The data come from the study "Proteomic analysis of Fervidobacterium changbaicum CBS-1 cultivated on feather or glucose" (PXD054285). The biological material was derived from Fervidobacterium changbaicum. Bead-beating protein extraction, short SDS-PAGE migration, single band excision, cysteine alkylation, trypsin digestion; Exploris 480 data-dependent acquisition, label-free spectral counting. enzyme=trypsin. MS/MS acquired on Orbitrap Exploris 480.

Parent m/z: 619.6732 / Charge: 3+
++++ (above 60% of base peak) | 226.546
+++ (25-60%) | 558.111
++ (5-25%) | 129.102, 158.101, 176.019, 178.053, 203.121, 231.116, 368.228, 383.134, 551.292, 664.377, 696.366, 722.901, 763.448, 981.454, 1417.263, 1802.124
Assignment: MVLAHADDKIVLGGYVR
Estimated confidence: 90%
Lower-ranked matches: none close
Molecular formula: C83H137N23O23S; Calculated mass: 1855.9978 Da; Bond coverage: 4 of 16; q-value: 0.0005; Residues whose order the peaks leave open: M1-V2, L3-I10, G13-R17
Peak assignments: 203.121 is a2+; 231.116 is b2+; 551.292 is y5+; 664.377 is y6+; 763.448 is y7+